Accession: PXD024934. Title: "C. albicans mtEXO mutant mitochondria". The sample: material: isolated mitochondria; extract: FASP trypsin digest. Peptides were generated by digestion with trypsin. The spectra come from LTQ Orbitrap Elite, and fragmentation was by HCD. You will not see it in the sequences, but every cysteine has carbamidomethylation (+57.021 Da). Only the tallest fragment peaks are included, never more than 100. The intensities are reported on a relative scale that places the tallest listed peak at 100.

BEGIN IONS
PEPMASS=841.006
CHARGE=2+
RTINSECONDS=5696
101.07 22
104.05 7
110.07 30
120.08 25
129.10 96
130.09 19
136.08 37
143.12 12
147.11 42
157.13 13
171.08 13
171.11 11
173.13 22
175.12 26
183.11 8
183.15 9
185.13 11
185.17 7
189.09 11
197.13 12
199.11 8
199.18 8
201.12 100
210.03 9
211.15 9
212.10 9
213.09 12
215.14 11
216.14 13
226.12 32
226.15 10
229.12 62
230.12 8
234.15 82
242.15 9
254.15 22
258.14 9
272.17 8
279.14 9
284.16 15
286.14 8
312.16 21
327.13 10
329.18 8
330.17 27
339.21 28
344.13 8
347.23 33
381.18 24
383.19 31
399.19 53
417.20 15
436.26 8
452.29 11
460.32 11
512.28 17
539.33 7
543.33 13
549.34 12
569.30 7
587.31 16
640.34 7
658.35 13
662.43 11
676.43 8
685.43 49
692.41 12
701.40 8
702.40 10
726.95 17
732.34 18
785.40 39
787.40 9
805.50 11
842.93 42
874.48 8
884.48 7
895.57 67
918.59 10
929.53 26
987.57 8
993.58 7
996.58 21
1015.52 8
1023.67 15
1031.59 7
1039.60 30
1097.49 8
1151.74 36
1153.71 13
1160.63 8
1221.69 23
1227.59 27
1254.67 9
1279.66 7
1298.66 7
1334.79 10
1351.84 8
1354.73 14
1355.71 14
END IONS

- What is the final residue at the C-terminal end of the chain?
  K (lysine).

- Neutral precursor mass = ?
  1679.997 Da, i.e. (m/z − 1.00728) × 2.

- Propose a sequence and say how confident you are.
  DITSLGAKPLPQIISK [near certain]

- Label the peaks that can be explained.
  147.11: y1 | 234.15: y2 | 347.23: y3 | 460.32: y4 | 685.43: y6 | 895.57: y8 | 1351.84: y13 | 726.95: y14^2 | 229.12: b2 | 330.17: b3 | 417.20: b4 | 587.31: b6 | 658.35: b7 | 996.58: b10 | 1221.69: b12 | 129.10: y1-H2O | 130.09: y1-NH3 | 216.14: y2-H2O | 312.16: b3-H2O | 399.19: b4-H2O | 512.28: b5-H2O | 569.30: b6-H2O | 640.34: b7-H2O | 201.12: a2 | 143.12: internal LG-CO | 171.08: internal TS-H2O | 171.11: internal LG | 183.15: internal PL-CO | 189.09: internal TS | 197.13: internal IT-H2O | 211.15: internal PL | 215.14: internal IT | 226.12: internal PQ | 226.15: internal KP | 242.15: internal QI | 258.14: internal SLG | 329.18: internal SLGA | 339.21: internal LPQ | 436.26: internal PLPQ | 452.29: internal LPQI | 549.34: internal PLPQI | 662.43: internal PLPQII | 101.07: Q immonium

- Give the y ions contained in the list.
  y1, y2, y3, y4, y6, y8, y13 and y14.

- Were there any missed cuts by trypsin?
  None.

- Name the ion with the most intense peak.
  What appears at m/z 201.12 is a2, namely the first 2 residues (DI), charge 1+, minus CO.

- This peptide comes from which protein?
  Small ribosomal subunit protein bS6m (MRP17, Q5A4Z9), residues 41 to 56.